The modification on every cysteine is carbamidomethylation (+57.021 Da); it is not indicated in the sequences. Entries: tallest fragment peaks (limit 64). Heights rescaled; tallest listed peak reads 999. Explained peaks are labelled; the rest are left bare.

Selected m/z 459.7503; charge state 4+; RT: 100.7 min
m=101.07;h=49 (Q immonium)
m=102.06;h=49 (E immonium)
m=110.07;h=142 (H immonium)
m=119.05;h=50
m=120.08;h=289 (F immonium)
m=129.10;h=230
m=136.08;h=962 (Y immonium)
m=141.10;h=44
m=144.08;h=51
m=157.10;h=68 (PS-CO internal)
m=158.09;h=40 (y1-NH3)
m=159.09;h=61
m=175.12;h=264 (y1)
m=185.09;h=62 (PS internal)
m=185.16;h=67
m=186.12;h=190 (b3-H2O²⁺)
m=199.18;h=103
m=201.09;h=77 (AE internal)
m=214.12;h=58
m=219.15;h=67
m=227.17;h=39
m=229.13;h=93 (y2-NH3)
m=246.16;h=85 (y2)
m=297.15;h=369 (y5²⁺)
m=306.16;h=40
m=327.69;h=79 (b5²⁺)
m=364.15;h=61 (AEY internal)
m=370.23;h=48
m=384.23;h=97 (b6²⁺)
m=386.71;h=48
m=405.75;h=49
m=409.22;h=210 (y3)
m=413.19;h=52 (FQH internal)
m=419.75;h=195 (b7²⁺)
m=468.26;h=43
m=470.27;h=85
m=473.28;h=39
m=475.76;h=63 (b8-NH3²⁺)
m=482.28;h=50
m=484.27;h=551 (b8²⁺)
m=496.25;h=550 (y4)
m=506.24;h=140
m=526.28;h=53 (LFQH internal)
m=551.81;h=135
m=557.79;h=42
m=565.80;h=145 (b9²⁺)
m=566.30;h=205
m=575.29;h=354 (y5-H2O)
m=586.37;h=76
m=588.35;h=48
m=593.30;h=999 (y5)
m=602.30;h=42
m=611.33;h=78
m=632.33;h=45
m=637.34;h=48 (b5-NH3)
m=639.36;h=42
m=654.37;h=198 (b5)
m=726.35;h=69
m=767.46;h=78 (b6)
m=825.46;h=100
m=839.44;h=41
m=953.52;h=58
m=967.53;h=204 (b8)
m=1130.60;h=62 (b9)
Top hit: KLFQHIAEYLPSYAR
Confidence: 99%
Modifications: none; Formula: C87H130N22O22; Explained intensity: 75%; From protein: Long-chain fatty acid transport protein 2 (Slc27a2, O35488); Species: Mus musculus; Order not shown by the fragments: K1-H5

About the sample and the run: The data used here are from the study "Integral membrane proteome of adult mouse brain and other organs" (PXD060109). The sample was prepared from Mus musculus. Recorded for this sample: genotype: wild type; material: kidney; extract: integral membrane fraction (carbonate-extracted); time: adult. The digestion used trypsin.